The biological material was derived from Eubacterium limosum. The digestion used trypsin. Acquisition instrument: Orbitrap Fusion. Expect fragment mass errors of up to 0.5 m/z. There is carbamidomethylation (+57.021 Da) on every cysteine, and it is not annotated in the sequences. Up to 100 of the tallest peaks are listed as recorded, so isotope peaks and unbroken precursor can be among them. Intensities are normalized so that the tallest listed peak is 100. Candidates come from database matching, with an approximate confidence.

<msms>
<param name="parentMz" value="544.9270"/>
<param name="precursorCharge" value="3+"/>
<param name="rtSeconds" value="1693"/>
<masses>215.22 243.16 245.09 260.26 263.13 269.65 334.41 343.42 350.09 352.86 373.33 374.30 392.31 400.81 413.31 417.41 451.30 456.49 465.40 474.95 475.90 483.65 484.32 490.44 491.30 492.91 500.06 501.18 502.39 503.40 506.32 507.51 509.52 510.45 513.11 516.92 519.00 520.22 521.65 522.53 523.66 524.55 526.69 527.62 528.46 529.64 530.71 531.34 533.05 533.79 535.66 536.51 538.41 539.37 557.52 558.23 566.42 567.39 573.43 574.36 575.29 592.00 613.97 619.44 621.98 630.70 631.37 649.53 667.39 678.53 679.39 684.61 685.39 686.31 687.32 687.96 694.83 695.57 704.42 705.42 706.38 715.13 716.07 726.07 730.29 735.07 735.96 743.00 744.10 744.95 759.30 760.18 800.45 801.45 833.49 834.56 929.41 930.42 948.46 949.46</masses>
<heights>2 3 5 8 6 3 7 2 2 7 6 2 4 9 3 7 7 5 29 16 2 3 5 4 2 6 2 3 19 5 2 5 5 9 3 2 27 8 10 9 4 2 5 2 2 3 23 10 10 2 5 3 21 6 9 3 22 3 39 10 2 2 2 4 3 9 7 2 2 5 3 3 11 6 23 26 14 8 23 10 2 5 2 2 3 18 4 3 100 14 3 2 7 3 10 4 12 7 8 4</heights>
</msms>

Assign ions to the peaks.
* 260.26 = y2
* 373.33 = y3
* 374.30 = y3 isotope
* 400.81 = b7++
* 451.30 = b4
* 465.40 = b8++
* 474.95 = y8++
* 502.39 = y4
* 503.40 = y4 isotope
* 530.71 = b9++
* 538.41 = b5
* 539.37 = b5 isotope
* 557.52 = b10-H2O++
* 566.42 = b10++
* 573.43 = y5
* 574.36 = y5 isotope
* 630.70 = b11++
* 667.39 = b6-H2O
* 685.39 = b6
* 686.31 = b6 isotope
* 687.32 = b12++
* 704.42 = y6
* 705.42 = y6 isotope
* 735.07 = b13-H2O++
* 744.10 = b13++
* 800.45 = b7
* 801.45 = b7 isotope
* 833.49 = y7
* 834.56 = y7 isotope
* 929.41 = b8
* 930.42 = b8 isotope
* 948.46 = y8
* 949.46 = y8 isotope

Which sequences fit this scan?
- HQNASFDEMAEIIK: 0.99

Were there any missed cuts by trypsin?
No.